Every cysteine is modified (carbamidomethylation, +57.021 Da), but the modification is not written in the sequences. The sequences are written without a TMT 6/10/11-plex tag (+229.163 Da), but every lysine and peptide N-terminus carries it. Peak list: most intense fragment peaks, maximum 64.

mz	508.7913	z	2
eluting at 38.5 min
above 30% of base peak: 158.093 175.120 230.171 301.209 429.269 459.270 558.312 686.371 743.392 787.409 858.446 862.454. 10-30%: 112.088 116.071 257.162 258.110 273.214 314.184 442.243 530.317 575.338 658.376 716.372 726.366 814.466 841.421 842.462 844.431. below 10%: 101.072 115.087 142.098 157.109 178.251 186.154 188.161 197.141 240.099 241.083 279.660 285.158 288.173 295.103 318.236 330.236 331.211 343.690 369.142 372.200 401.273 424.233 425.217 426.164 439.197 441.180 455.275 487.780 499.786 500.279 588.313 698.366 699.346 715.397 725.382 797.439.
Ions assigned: {"y1 +R": 175.120, "y3 +GV": 331.211, "y4 +Q": 459.270, "y5 +E": 588.313, "y6 +Q": 716.372, "b1 +A": 301.209, "b2 +Q": 429.269, "b3 +E": 558.312, "b4 +Q": 686.371, "b5 +G": 743.392, "b6 +V": 842.462, "y1-H2O": 157.109, "y1-NH3": 158.093, "y2-NH3": 257.162, "y3-NH3": 314.184, "y4-NH3": 442.243, "y6-H2O": 698.366, "y6-NH3": 699.346, "b5-H2O": 725.382, "b5-NH3": 726.366, "a1": 273.214, "a2": 401.273, "a3": 530.317, "a4": 658.376, "a5": 715.397, "a6": 814.466, "precursor-H2O++": 499.786, "precursor-NH3++": 500.279, "int. QE-H2O": 240.099, "int. QE": 258.110, "int. QGV": 285.158, "immonium Q": 101.072, "immonium R-NH3": 112.088, "intact tag": 230.171}
Top hit: AQEQGVR
Estimated probability: 0.99
Other possibilities: none in contention
PTMs: only the fixed ones
Molecular formula: C39[13C]4H74N13[15N]O14
Mass error: +6.6 ppm
Share of listed intensity explained: 65%
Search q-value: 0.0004
Source protein: Stage 0 sporulation protein A homolog (Dhaf_4841, B8FZ84)
Precursor neutral mass: 1015.568 Da

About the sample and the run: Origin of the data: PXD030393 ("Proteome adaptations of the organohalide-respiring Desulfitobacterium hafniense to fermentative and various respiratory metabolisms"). The origin of the sample is Desulfitobacterium hafniense DCB-2. Sample conditions: strain: DCB-2; material: cells; extract: OFF-Gel peptide fraction; fraction: 07. The enzyme used for digestion was trypsin. Recorded with HCD fragmentation (instrument: Orbitrap Fusion Lumos).